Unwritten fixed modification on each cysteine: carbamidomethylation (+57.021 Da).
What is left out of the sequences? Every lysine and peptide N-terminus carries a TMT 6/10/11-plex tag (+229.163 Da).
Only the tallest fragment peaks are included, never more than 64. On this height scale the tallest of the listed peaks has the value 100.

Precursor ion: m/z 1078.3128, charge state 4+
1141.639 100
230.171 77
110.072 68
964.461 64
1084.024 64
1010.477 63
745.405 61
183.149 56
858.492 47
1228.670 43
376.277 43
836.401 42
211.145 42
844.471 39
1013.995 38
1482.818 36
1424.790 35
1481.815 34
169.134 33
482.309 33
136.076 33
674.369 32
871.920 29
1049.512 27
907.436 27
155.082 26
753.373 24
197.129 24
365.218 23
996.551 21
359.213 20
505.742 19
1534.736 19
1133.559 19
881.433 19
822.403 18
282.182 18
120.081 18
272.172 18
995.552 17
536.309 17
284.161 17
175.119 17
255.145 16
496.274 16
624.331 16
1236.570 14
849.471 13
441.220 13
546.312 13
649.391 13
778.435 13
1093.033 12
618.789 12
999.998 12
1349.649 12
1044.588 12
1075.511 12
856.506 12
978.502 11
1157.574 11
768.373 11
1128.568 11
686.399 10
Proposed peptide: EHQEQEPELGGAHAANVASVPIATYGPVSPTVSFQPLPR
Match confidence: 99%
Other contenders: none found
Mods: only the fixed ones
Theoretical neutral mass: 4309.1970 Da
Precursor error: +5.8 ppm
Neutral mass: 4309.222 Da
Fragment assignments: y1 = 175.119, y2 = 272.172, y4 = 482.309, y7 = 844.471, y9 = 1044.588, y10 = 1141.639, y11 = 1228.670, y13 = 1424.790, y14 = 1481.815, b1 = 359.213, b2 = 496.274, b3 = 624.331, b4 = 753.373, b5 = 881.433, b5++ = 441.220, b6 = 1010.477, b6++ = 505.742, b8 = 1236.570, b8++ = 618.789, b9 = 1349.649, b12 = 1534.736, b13++ = 836.401, b14++ = 871.920, b15++ = 907.436, b16++ = 964.461, b17++ = 1013.995, b18++ = 1049.512, b19++ = 1093.033, y2-NH3 = 255.145, b19-H2O++ = 1084.024, b20-H2O++ = 1133.559, int(GP) = 155.082, int(VP-CO) = 169.134, int(PI-CO) = 183.149, int(VP) = 197.129, int(PI) = 211.145, int(PIA) = 282.182, int(SVP) = 284.161, imm H = 110.072, imm F = 120.081, imm Y = 136.076, tag ion = 230.171, y14 iso1 = 1482.818

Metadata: The sample was sourced from Mus musculus. Recorded for this sample: material: skeletal muscle. The proteins were cleaved with trypsin. The mass spectrometer was Q Exactive HF.